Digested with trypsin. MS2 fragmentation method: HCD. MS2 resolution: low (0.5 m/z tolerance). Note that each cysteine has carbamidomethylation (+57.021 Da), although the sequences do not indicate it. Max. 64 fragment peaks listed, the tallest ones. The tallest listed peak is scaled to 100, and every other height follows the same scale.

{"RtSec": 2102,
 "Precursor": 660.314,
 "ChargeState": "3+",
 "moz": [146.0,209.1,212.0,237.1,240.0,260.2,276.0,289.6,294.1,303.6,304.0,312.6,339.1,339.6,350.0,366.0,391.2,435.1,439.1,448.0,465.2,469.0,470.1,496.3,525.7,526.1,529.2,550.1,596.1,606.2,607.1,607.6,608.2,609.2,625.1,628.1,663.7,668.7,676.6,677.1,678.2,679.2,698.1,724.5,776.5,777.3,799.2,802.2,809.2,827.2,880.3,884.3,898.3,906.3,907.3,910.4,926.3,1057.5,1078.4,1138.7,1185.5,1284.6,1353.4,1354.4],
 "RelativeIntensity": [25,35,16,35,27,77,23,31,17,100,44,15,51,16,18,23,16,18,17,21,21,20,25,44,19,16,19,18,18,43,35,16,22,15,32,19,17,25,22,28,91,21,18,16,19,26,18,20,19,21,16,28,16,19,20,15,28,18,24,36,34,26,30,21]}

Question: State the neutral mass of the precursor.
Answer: In daltons, 1977.920, from (m/z − 1.00728) × 3.

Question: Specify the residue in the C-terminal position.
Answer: K (lysine).

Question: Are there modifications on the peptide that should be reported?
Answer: No.

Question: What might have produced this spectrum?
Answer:
#1 QQTEHAVEGDCDIHVLK (99%)

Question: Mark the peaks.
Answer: b2-NH3 240.0, y2 260.2, b5²⁺ 312.6, b4-NH3 470.1, y4 496.3, y9²⁺ 529.2, b5-H2O 606.2, b11²⁺ 628.1, y12²⁺ or b6-NH3 678.2, y6 724.5, b7-NH3 777.3, y7 884.3, b8-NH3 906.3, y16²⁺ 926.3, b10-NH3 1078.4, y10 1185.5, y11 1284.6

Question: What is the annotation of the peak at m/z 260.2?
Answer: It is y2 at m/z 260.2: the last 2 residues (LK), charge 1+.